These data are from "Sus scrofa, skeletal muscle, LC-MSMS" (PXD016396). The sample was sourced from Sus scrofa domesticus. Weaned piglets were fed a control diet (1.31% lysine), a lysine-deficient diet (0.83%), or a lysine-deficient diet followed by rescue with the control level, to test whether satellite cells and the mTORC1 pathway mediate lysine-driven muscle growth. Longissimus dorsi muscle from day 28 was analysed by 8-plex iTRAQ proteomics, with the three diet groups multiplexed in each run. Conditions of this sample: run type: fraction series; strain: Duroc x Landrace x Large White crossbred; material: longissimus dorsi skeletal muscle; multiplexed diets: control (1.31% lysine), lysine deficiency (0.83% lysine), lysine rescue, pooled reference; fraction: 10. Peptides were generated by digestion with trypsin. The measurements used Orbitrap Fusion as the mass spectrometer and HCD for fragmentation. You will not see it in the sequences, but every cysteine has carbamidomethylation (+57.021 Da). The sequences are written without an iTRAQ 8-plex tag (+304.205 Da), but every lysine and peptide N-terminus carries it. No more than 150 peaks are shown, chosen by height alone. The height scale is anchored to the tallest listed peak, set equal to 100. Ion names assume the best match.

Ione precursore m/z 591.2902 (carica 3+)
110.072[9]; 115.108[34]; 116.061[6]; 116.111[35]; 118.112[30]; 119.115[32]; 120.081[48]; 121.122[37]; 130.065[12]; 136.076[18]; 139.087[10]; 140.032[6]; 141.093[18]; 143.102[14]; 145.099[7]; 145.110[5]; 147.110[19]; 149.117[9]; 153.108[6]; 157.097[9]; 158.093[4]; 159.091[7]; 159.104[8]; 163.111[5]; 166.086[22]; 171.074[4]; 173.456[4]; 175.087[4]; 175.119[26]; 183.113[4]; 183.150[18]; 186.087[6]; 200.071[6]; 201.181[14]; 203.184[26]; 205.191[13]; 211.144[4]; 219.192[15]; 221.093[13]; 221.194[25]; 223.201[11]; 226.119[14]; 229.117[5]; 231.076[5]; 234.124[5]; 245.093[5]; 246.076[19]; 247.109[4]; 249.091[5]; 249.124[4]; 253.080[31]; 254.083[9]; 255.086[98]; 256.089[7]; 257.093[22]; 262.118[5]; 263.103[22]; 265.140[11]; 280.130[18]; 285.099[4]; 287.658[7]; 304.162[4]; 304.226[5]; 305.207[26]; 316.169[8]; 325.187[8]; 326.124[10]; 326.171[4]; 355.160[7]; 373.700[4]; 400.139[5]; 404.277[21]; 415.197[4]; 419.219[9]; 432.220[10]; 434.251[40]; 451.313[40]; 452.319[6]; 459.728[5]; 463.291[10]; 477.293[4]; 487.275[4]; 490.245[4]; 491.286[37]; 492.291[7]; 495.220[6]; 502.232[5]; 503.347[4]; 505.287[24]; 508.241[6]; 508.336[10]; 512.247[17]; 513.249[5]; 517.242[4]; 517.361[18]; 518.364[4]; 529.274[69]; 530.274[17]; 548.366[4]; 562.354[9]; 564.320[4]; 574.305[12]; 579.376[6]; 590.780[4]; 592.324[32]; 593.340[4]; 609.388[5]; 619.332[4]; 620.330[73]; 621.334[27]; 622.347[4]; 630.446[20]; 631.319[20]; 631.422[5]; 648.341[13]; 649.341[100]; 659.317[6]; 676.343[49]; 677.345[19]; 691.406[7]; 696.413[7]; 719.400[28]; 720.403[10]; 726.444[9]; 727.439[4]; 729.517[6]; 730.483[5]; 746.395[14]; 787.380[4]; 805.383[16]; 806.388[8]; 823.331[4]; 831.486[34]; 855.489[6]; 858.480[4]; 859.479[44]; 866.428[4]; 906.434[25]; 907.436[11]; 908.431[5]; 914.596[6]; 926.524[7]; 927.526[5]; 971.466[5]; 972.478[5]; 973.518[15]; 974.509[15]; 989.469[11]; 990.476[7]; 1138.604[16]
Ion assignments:
m/z 175.119: y1 +R
m/z 304.162: y2 +E
m/z 432.220: y3 +Q
m/z 529.274: y4 +P
m/z 265.140: y4^2+
m/z 676.343: y5 +F
m/z 805.383: y6 +E
m/z 906.434: y7 +T
m/z 491.286: b1 +W
m/z 620.330: b2 +E
m/z 719.400: b3 +V
m/z 158.093: y1-NH3
m/z 415.197: y3-NH3
m/z 512.247: y4-NH3
m/z 659.317: y5-NH3
m/z 787.380: y6-H2O
m/z 989.469: y8-CH4SO
m/z 463.291: a1
m/z 691.406: a3
m/z 355.160: internal PQE
m/z 502.232: internal EFPQ
m/z 159.091: Imm-W
m/z 115.108: reporter
m/z 116.111: reporter
m/z 118.112: reporter
m/z 119.115: reporter
m/z 121.122: reporter
m/z 492.291: b1 isotope
m/z 513.249: y4-NH3 isotope
m/z 530.274: y4 isotope
m/z 621.334: b2 isotope
m/z 677.345: y5 isotope
m/z 720.403: b3 isotope
m/z 806.388: y6 isotope
m/z 907.436: y7 isotope
m/z 990.476: y8-CH4SO isotope
What it could be:
- WEVM[+15.9949]TEFPQER: very high, 99%
PTMs: oxidation on M4 | Molecular formula: C72[13C]7H118N19[15N]O24S | Calculated monoisotopic mass: 1770.8554 Da | Share of listed intensity explained: 33% | Backbone bonds with an ion: 10 of 10